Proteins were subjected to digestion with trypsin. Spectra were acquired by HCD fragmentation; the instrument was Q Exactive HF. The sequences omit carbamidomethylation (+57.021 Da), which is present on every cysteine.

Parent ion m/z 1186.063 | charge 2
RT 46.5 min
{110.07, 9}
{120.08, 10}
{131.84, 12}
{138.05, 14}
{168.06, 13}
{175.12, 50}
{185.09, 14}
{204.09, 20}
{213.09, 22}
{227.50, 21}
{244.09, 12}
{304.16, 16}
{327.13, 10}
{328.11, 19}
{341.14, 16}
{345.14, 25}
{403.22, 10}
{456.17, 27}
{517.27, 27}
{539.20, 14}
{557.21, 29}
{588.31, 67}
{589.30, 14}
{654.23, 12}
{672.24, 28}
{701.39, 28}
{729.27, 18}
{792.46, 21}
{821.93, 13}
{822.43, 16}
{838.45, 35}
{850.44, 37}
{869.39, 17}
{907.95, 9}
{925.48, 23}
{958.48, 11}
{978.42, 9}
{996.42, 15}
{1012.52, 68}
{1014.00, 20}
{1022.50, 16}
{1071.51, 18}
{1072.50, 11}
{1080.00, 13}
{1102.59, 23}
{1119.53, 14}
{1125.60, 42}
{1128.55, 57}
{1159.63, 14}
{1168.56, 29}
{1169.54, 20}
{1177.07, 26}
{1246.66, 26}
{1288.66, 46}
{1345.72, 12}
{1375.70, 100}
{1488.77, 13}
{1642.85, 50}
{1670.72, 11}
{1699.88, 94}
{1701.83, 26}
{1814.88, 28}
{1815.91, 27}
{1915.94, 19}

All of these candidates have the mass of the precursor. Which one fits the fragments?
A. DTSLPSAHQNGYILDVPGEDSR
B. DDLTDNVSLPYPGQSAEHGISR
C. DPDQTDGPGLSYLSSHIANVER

C, sequence DPDQTDGPGLSYLSSHIANVER. Matched b and y ion counts: 2 for A, 2 for B and 32 for C.

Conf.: very high, 99%
Identified fragments: 110.07 = imm(H) | 175.12 = y1 | 185.09 = a2 | 213.09 = b2 | 244.09 = internal DQ | 304.16 = y2 | 327.13 = internal DGPG | 328.11 = b3 | 341.14 = internal PDQ | 345.14 = internal DQT | 403.22 = y3 | 456.17 = b4 | 517.27 = y4 | 539.20 = b5-H2O | 557.21 = b5 | 588.31 = y5 | 654.23 = b6-H2O | 672.24 = b6 | 701.39 = y6 | 729.27 = b7 | 821.93 = y15 2+ | 822.43 = y15 2+ isotope | 838.45 = y7 | 850.44 = y16 2+ | 907.95 = y17 2+ | 925.48 = y8 | 958.48 = y18 2+ | 978.42 = b10-H2O | 996.42 = b10 | 1012.52 = y9 | 1014.00 = y19-NH3 2+ | 1022.50 = y19 2+ | 1071.51 = y20-NH3 2+ | 1080.00 = y20 2+ | 1119.53 = y21-H2O 2+ | 1125.60 = y10 | 1128.55 = y21 2+ | 1177.07 = precursor-H2O 2+ | 1288.66 = y11 | 1375.70 = y12 | 1488.77 = y13 | 1642.85 = y15 | 1670.72 = b16 | 1699.88 = y16 | 1814.88 = y17 | 1915.94 = y18